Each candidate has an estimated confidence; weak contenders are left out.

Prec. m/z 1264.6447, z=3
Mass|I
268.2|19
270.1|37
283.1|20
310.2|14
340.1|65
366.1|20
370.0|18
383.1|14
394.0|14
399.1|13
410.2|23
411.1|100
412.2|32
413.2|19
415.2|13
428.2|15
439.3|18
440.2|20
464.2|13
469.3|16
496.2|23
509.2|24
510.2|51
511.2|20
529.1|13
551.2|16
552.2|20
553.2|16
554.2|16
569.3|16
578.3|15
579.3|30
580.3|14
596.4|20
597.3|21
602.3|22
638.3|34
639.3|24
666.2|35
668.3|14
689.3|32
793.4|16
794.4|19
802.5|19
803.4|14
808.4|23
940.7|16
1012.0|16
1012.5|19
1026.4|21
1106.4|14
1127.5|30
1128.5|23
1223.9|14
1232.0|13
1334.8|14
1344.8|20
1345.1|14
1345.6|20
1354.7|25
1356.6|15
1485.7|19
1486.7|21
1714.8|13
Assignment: QGNGAVSVIDYPEGPDGLPVLEVMNITSHLSGGILDK
Confidence: 90%
Precursor error: +0.9 ppm | Explained intensity: 50% | Cleavages seen: 11 of 36 | Species: Trichodesmium erythraeum
Explained peaks: 283.1 = b3-NH3; 340.1 = b4-NH3; 410.2 = b5-H2O; 411.1 = b5-NH3; 412.2 = b5-NH3 M+1; 428.2 = b5; 509.2 = b6-H2O; 510.2 = b6-NH3; 511.2 = b6-NH3 M+1; 597.3 = b7-NH3; 602.3 = y6; 666.2 = b13++; 689.3 = y7; 802.5 = y8; 808.4 = b9-H2O; 1012.5 = y19++; 1026.4 = y10; 1127.5 = y11; 1128.5 = y11 M+1; 1232.0 = y24++; 1344.8 = y26++; 1354.7 = y13; 1485.7 = y14; 1486.7 = b29-H2O++

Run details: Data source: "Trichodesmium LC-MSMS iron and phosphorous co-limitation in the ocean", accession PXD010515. The sample analysed here came from Trichodesmium erythraeum IMS101. The sample: strain: IMS101. The enzyme used for digestion was trypsin. Instrument used: Orbitrap Fusion. Fragments were measured at unit resolution, so match them within 0.5 m/z.